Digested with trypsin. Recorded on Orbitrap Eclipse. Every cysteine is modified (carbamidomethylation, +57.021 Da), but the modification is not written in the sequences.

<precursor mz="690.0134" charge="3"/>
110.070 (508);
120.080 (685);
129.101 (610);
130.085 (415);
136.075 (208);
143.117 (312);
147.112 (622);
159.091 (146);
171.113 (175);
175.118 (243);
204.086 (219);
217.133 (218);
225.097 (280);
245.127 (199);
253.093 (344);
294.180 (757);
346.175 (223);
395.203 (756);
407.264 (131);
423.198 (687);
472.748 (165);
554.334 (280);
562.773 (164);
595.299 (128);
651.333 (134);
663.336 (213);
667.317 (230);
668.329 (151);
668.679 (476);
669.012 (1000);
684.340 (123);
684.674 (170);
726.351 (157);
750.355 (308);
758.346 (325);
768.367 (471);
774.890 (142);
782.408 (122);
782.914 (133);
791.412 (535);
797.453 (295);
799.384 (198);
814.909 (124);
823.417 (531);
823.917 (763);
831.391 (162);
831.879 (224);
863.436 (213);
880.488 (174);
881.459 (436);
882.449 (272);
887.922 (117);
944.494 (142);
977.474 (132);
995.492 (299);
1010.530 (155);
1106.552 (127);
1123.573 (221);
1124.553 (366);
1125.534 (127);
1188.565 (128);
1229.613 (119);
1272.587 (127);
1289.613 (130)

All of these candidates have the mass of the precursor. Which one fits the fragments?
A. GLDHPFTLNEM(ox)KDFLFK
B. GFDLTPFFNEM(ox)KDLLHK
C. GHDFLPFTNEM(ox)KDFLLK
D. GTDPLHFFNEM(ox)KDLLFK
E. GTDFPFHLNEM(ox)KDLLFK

It's A: GLDHPFTLNEM(ox)KDFLFK.

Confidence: 99%
Matched peaks:
| m/z | ion |
|---|---|
| 147.112 | y1 |
| 294.180 | y2 |
| 407.264 | y3 |
| 554.334 | y4 |
| 797.453 | y6 |
| 944.494 | y7 |
| 472.748 | y7^2 |
| 774.890 | y12^2 |
| 823.417 | y13^2 |
| 171.113 | b2 |
| 423.198 | b4 |
| 667.317 | b6 |
| 768.367 | b7 |
| 881.459 | b8 |
| 995.492 | b9 |
| 562.773 | b10^2 |
| 831.391 | b14^2 |
| 887.922 | b15^2 |
| 129.101 | y1-H2O |
| 130.085 | y1-NH3 |
| 880.488 | y7-CH4SO |
| 1123.573 | y9-CH4SO |
| 791.412 | y13-CH4SO^2 |
| 814.909 | y13-NH3^2 |
| 750.355 | b7-H2O |
| 863.436 | b8-H2O |
| 977.474 | b9-H2O |
| 143.117 | a2 |
| 395.203 | a4 |
| 668.679 | precursor-CH4SO^3 |
| 684.340 | precursor-NH3^3 |
| 217.133 | int PF-CO |
| 225.097 | int DH-CO |
| 245.127 | int PF |
| 253.093 | int DH |
| 346.175 | int PFT |
| 110.070 | imm(H) |
| 120.080 | imm(F) |
| 669.012 | precursor-CH4SO^3 iso1 |
| 684.674 | precursor-NH3^3 iso1 |
| 823.917 | y13^2 iso1 |